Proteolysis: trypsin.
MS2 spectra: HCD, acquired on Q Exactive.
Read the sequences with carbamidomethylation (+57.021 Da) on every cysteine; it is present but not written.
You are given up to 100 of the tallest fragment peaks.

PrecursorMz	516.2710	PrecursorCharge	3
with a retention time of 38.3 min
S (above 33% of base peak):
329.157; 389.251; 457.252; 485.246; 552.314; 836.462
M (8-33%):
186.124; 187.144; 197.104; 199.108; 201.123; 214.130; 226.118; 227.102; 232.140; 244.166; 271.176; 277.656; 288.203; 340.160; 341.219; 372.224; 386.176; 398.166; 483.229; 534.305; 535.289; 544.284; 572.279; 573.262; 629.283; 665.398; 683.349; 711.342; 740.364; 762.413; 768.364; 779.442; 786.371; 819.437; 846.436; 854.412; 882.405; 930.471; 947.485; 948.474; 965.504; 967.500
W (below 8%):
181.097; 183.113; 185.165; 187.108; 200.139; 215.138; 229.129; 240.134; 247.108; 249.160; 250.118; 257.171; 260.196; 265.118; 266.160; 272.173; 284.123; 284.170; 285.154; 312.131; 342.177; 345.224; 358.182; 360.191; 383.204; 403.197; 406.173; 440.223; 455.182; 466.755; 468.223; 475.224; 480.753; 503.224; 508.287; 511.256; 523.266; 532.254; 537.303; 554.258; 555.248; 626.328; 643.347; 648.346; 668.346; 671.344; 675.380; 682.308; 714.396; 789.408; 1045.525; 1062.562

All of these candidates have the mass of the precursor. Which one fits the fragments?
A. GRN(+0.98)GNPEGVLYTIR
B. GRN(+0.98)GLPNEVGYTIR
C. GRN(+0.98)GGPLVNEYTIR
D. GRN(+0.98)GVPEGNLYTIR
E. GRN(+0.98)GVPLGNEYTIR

Chosen: D (GRN(+0.98)GVPEGNLYTIR).

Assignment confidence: confident
Peak identities:
ion	m/z
y3-H2O^2	186.124
internal TI-CO	187.144
b2-NH3	197.104
internal PE-CO	199.108
b2	214.130
internal TI	215.138
internal PE	227.102
internal YT-H2O	247.108
internal YT	265.118
y2-NH3	271.176
internal PEG	284.123
internal GNL	285.154
y2	288.203
b3-NH3	312.131
b3	329.157
a4	358.182
y3-NH3	372.224
b4	386.176
y3	389.251
internal PEGN	398.166
a5	457.252
b5-NH3	468.223
b5	485.246
y9-NH3^2	523.266
y4-H2O	534.305
y4-NH3	535.289
y4	552.314
y5	665.398
a7	683.349
b7	711.342
a8	740.364
y6-NH3	762.413
b8	768.364
y6	779.442
y7-NH3	819.437
y7	836.462
a9	854.412
b9	882.405
y8-H2O	947.485
y8-NH3	948.474
y8	965.504
y9-NH3	1045.525
y9	1062.562